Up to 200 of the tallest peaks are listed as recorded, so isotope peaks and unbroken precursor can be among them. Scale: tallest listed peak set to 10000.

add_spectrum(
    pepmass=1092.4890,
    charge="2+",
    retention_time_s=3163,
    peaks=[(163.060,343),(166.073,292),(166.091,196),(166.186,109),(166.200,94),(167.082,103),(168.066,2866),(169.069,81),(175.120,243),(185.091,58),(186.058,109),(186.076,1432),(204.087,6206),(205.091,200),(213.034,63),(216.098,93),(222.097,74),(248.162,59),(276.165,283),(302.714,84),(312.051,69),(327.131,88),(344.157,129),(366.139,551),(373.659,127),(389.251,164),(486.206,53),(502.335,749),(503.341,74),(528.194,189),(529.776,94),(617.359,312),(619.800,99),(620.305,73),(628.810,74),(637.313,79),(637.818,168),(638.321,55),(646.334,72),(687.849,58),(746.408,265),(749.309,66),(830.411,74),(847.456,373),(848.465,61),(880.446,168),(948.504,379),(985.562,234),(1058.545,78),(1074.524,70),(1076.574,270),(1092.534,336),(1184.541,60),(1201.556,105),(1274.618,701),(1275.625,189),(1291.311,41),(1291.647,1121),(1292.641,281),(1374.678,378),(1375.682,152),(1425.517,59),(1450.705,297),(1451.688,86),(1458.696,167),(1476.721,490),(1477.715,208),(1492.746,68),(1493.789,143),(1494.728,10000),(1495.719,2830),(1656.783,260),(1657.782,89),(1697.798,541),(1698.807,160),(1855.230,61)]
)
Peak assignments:
* 168.07 = HexNAc-2H2O
* 169.07 = HexNAc-2H2O isotope
* 175.12 = y1+
* 186.08 = HexNAc-H2O
* 204.09 = HexNAc
* 205.09 = HexNAc isotope
* 276.17 = y2+
* 344.16 = b3+
* 366.14 = HexHexNAc
* 389.25 = y3+
* 502.34 = y4+
* 503.34 = y4+ isotope
* 528.19 = Hex2HexNAc
* 617.36 = y5+
* 746.41 = y6+
* 847.46 = y7+
* 848.47 = y7+ isotope
* 948.50 = y8+
* 1076.57 = y9+
* 1291.65 = Y0+
* 1292.64 = Y0+ isotope
* 1494.73 = Y1+
* 1495.72 = Y1+ isotope
* 1697.80 = Y2+
* 1698.81 = Y2+ isotope
Suggested sequence: TN[Glycan:HexNAc2Hex3]QTTEDLLTR
Probability correct: 90%
Calculated mass: 2182.9588 Da | Error: +2.1 ppm | Cleavages seen: 9 of 10 | From protein: Transmembrane protein (CELE_W05F2.3, Q9TYT8) | Position in protein: 108-118 | Taxon: Caenorhabditis elegans

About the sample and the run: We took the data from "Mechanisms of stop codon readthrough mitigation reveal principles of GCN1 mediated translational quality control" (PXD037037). The study's record names Caenorhabditis elegans and Homo sapiens. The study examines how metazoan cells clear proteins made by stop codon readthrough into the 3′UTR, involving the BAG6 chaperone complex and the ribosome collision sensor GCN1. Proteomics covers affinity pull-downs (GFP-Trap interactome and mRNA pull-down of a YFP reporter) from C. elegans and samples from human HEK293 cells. Protein cleavage by trypsin. Acquisition: HCD on Q Exactive HF.